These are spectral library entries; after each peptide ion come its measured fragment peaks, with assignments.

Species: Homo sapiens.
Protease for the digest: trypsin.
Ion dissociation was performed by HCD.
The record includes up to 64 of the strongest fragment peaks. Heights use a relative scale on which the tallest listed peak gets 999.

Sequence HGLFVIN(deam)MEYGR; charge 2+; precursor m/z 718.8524
110.071	819	imm. H
120.081	63	imm. F
122.071	26	?
136.076	38	imm. Y
150.066	24	?
158.092	28	y1-NH3
167.093	109	a2
175.119	82	y1
178.062	25	?
195.087	999	b2
215.114	24	y2-NH3
219.149	16	int. FV-CO
232.140	28	y2
233.165	15	int. LF-CO
247.144	16	int. FV
261.090	14	int. ME
261.159	21	int. LF
272.151	14	?
273.158	15	?
280.176	40	a3
290.161	522	b3-H2O
308.171	484	b3
318.181	68	int. GLF
360.228	14	int. LFV
376.118	16	int. N(deam)ME
378.177	37	y3-NH3
395.203	207	y3
417.249	39	int. GLFV
427.244	129	a4
437.229	19	b4-H2O
455.239	295	b4
524.245	55	y4
526.313	125	a5
536.297	14	b5-H2O
554.307	257	b5
639.395	32	a6
655.286	455	y5
667.391	85	b6
701.336	14	?
709.355	49	?
709.849	230	precursor-H2O++
753.279	25	y6-NH3
764.413	25	b7-H2O
769.330	79	?
770.314	262	y6
782.417	77	b7
882.411	136	?
883.398	448	y7
913.456	15	b8
981.482	94	?
982.468	392	y8
1024.495	16	b9-H2O
1042.498	31	b9
1111.515	16	y9-H2O
1128.551	183	?
1129.536	660	y9
1241.638	124	?
1242.622	420	y10
1283.632	15	?
1298.655	188	?
1299.643	668	y11
1309.624	13	?
Conf.: confident

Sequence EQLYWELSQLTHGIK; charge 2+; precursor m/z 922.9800
129.066	228	?
129.103	390	y1-H2O
130.086	225	y1-NH3
136.076	503	imm. Y
147.076	133	?
147.113	323	y1
152.082	175	?
159.092	218	imm. W
173.128	131	int. LS-CO
175.119	291	?
185.165	153	?
199.180	145	?
200.139	86	?
201.124	204	int. LS
207.073	518	?
207.096	210	?
212.103	169	?
215.140	141	int. LT
216.098	138	int. SQ
228.134	137	?
240.098	562	b2-H2O
241.082	199	b2-NH3
242.151	156	int. QL
249.160	87	?
258.109	987	b2
263.140	467	?
265.111	123	?
288.203	464	?
317.219	213	y3
325.187	303	?
353.182	745	b3-H2O
371.192	541	b3
454.277	255	y4
476.160	148	?
516.246	158	b4-H2O
555.329	327	y5
557.223	148	?
668.404	159	y6
787.403	230	?
859.482	125	?
883.503	623	y8
884.493	173	?
913.453	196	?
914.479	175	precursor-NH3++
928.485	163	?
933.450	148	?
995.486	134	?
996.587	512	y9
997.564	177	?
1047.501	136	?
1080.514	190	?
1125.627	806	y10
1142.543	143	?
1150.653	131	?
1269.700	999	?
1271.681	199	?
1306.696	268	?
1311.710	943	y11
1402.711	246	?
1403.746	282	?
1405.742	134	?
1474.766	493	y12
1533.813	308	?
1587.836	220	y13
Conf.: confident

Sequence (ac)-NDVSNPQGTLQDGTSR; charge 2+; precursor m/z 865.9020
115.087	71	?
129.102	159	?
136.076	73	?
147.113	107	?
167.092	51	?
174.112	67	?
175.119	252	y1
187.108	52	int. VS
198.124	43	int. PQ-CO
204.134	92	?
226.119	388	int. PQ
242.151	46	int. LQ
242.187	66	?
243.144	46	?
244.093	83	a2
244.166	45	?
254.077	407	b2-H2O
255.061	79	b2-NH3
270.181	61	?
272.088	531	b2
283.141	57	int. PQG
288.203	51	?
310.176	48	?
325.151	59	?
341.218	88	?
343.161	159	a3
353.146	87	b3-H2O
358.154	77	?
364.165	432	?
371.156	184	b3
386.149	150	?
386.229	108	?
405.179	52	?
412.255	86	?
420.220	474	y4
440.177	89	b4-H2O
443.172	49	?
457.266	193	?
492.223	49	?
518.259	52	?
520.261	47	?
525.265	46	?
535.246	99	y5
554.242	94	?
580.288	112	y11++
589.276	676	?
596.303	52	?
663.305	108	y6
761.381	45	?
776.388	86	y7
801.378	55	?
847.386	48	?
847.430	54	?
857.366	49	?
877.437	80	y8
934.458	319	y9
1062.520	103	y10
1141.559	130	y11-H2O
1142.542	67	y11-NH3
1159.570	999	y11
1273.615	198	y12
1342.647	43	y13-H2O
1343.632	42	?
1360.646	366	y13
Conf.: confident

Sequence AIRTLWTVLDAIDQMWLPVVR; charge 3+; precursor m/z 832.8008
101.071	76	imm. Q
102.055	75	?
104.053	57	imm. M
120.081	477	?
129.102	334	?
130.065	71	?
136.076	195	?
137.117	57	?
157.134	80	a2
159.091	347	imm. W
159.114	56	?
169.097	63	?
171.112	59	?
175.119	236	y1
183.113	52	int. TV-H2O
199.181	53	?
201.123	182	int. TV
218.065	99	?
228.134	95	?
229.118	94	int. LD
244.092	95	int. DQ
299.062	57	?
300.156	109	int. LDA
304.669	57	?
328.190	78	?
355.068	85	?
453.281	60	y4-NH3
459.257	93	?
470.309	999	y4
583.392	302	y5
585.330	70	b10++
748.950	62	?
769.475	538	y6
842.485	109	b7
864.437	69	?
900.506	239	y7
941.547	77	b8
950.464	57	?
1028.554	207	y8
1029.577	90	?
1143.593	235	y9
1147.506	75	?
1169.663	120	b10
1240.704	78	b11
1499.396	73	?
2265.792	65	?
Conf.: confident

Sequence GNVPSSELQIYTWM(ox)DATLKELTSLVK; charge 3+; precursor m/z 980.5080
120.081	51	?
127.050	233	?
129.103	168	y1-H2O
130.066	20	?
130.086	71	y1-NH3
136.076	87	imm. Y
144.077	49	a2
147.113	91	y1
155.045	297	b2-NH3
157.097	102	int. PS-CO
159.092	113	imm. W
167.081	57	int. PS-H2O
172.072	999	b2
175.119	21	?
185.092	90	int. PS
197.129	38	int. VP
199.071	38	int. SE-H2O
214.155	34	int. LQ-CO
217.082	75	int. SE
226.119	118	?
242.150	149	int. LQ
243.146	55	a3
246.181	66	y2
254.114	109	b3-NH3
271.140	110	b3
272.124	42	int. PSS
284.161	21	int. VPS
286.103	46	int. SSE-H2O
304.113	38	int. SSE
312.155	42	int. SEL-H2O
330.166	68	int. SEL
359.267	20	y3
365.147	44	?
371.192	36	int. ELQ
383.156	107	?
401.166	224	int. PSSE
446.297	57	y4
458.223	22	int. SELQ
486.254	67	?
514.252	141	int. PSSEL
531.277	46	?
547.345	50	y5
614.391	59	?
624.296	56	?
642.309	195	int. PSSELQ
660.425	42	y6
755.392	113	?
771.459	20	y7-H2O
789.475	90	y7
793.940	38	?
844.468	45	y15-CH4SO++
876.460	50	y15++
917.564	75	y8
926.002	49	y16-CH4SO++
958.003	87	y16++
982.534	38	?
1001.498	20	?
1030.644	49	y9
1131.698	42	y10
1202.733	46	y11
1317.757	38	y12
1318.740	40	?
1400.804	38	y13-CH4SO
1586.861	33	?
Conf.: confident